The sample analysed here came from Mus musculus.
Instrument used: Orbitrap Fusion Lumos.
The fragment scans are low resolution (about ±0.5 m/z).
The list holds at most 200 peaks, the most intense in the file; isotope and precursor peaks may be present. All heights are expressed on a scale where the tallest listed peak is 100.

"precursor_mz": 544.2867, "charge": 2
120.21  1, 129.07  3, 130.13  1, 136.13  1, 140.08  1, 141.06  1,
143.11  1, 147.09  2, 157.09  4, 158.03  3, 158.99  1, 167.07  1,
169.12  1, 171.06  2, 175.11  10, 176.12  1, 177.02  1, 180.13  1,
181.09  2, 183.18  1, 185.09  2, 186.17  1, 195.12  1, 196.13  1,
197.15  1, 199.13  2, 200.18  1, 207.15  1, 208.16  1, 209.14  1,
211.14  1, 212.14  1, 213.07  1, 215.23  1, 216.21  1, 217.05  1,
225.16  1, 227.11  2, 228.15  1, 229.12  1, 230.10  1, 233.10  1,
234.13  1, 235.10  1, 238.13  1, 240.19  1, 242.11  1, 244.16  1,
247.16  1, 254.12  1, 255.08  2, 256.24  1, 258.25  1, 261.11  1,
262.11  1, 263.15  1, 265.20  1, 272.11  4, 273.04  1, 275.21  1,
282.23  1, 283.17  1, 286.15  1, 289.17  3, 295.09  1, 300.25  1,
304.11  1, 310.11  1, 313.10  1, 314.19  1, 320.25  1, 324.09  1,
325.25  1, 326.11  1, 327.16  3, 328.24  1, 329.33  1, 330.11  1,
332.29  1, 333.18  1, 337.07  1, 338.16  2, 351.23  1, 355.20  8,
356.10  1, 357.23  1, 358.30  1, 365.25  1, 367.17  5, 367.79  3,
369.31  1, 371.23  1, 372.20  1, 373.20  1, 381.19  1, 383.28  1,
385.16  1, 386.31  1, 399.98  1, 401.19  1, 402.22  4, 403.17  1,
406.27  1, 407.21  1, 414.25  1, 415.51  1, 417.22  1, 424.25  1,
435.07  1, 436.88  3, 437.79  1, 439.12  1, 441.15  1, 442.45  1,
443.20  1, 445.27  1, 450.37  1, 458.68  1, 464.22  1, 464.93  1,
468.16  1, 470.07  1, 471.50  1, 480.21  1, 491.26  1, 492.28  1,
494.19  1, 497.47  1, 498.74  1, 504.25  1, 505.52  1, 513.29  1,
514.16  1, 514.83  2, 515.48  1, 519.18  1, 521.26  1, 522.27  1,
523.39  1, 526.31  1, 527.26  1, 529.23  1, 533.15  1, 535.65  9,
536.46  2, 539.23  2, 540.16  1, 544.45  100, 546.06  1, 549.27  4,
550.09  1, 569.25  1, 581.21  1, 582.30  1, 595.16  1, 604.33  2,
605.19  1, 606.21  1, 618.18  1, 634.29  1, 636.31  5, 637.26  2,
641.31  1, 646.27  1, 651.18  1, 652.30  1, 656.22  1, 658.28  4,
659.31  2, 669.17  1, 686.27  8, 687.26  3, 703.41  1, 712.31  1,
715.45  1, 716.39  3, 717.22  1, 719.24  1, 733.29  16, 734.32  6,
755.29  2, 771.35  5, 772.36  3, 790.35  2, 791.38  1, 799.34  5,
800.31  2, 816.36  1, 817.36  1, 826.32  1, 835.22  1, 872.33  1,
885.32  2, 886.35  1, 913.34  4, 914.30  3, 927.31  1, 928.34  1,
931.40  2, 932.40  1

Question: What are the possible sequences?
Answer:
  [Ammonia-loss]-QSRPSFINR (confidence 0.99)

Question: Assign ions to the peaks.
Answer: y1-18 = 157.09; a2 = 171.06; y1 = 175.11; b2-18 = 181.09; b2 = 199.13; y2-17 = 272.11; y2 = 289.17; a3 = 327.16; b3-17 = 338.16; b3 = 355.20; b3 M+1 = 356.10; y6^2 = 367.17; y3 = 402.22; y3 M+1 = 403.17; parent-18^2 = 535.65; b5 = 539.23; b5 M+1 = 540.16; y4 = 549.27; y4 M+1 = 550.09; y5 = 636.31; y5 M+1 = 637.26; a6 = 658.28; b6 = 686.27; b6 M+1 = 687.26; y6 = 733.29; y6 M+1 = 734.32; a7 = 771.35; b7 = 799.34; b7 M+1 = 800.31; b8 = 913.34